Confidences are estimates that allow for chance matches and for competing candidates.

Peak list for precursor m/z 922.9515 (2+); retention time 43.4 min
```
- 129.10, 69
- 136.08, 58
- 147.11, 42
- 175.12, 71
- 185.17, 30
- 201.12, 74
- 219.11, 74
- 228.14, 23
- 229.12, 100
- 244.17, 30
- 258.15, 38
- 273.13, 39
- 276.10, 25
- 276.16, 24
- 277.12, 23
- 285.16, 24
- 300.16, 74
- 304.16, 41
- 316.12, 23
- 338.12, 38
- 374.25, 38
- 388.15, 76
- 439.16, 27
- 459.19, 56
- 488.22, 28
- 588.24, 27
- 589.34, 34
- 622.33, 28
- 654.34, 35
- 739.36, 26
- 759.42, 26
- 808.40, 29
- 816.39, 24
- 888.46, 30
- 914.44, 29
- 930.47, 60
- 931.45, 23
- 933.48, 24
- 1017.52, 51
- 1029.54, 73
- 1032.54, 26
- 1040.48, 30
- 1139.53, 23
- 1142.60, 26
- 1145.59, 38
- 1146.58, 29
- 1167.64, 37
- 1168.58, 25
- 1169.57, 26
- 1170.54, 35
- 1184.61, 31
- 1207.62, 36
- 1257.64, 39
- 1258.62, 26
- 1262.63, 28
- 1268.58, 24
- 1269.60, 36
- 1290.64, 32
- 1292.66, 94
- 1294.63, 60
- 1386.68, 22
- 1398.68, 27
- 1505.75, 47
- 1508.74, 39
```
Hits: {"[+27.9949]-MLDAEDIVNTARPDEK": 0.85}
Mods: formylation on the N-terminus
Precursor error: +14.2 ppm
Bond coverage: 8 of 15
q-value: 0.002
Source protein: Alpha-actinin-4 (ACTN4, O43707)
Organism: Homo sapiens
Observed mass: 1843.888 Da
Order not fixed by the main ion series: M1-L2, D6-I7, N9-D14
Annotation:
```
- 129.10, 69 (y1-H2O)
- 136.08, 58 (?)
- 147.11, 42 (y1)
- 175.12, 71 (?)
- 185.17, 30 (?)
- 201.12, 74 (?)
- 219.11, 74 (?)
- 228.14, 23 (?)
- 229.12, 100 (?)
- 244.17, 30 (?)
- 258.15, 38 (y2-H2O)
- 273.13, 39 (b2)
- 276.10, 25 (?)
- 276.16, 24 (y2)
- 277.12, 23 (?)
- 285.16, 24 (?)
- 300.16, 74 (internal LDA)
- 304.16, 41 (?)
- 316.12, 23 (internal DAE)
- 338.12, 38 (?)
- 374.25, 38 (?)
- 388.15, 76 (b3)
- 439.16, 27 (?)
- 459.19, 56 (b4)
- 488.22, 28 (?)
- 588.24, 27 (b5)
- 589.34, 34 (?)
- 622.33, 28 (?)
- 654.34, 35 (?)
- 739.36, 26 (?)
- 759.42, 26 (?)
- 808.40, 29 (?)
- 816.39, 24 (?)
- 888.46, 30 (?)
- 914.44, 29 (?)
- 930.47, 60 (y8)
- 931.45, 23 (?)
- 933.48, 24 (?)
- 1017.52, 51 (?)
- 1029.54, 73 (y9)
- 1032.54, 26 (?)
- 1040.48, 30 (?)
- 1139.53, 23 (?)
- 1142.60, 26 (?)
- 1145.59, 38 (?)
- 1146.58, 29 (?)
- 1167.64, 37 (?)
- 1168.58, 25 (?)
- 1169.57, 26 (?)
- 1170.54, 35 (?)
- 1184.61, 31 (?)
- 1207.62, 36 (?)
- 1257.64, 39 (y11)
- 1258.62, 26 (?)
- 1262.63, 28 (?)
- 1268.58, 24 (?)
- 1269.60, 36 (?)
- 1290.64, 32 (?)
- 1292.66, 94 (?)
- 1294.63, 60 (?)
- 1386.68, 22 (y12)
- 1398.68, 27 (?)
- 1505.75, 47 (?)
- 1508.74, 39 (?)
```

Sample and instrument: Sampled organism(s): Homo sapiens. Sample conditions: material: kidney biopsy, formalin-fixed paraffin-embedded; clinical group: focal segmental glomerulosclerosis (children). The sample was digested using trypsin. Data were collected with HCD fragmentation on Q Exactive HF.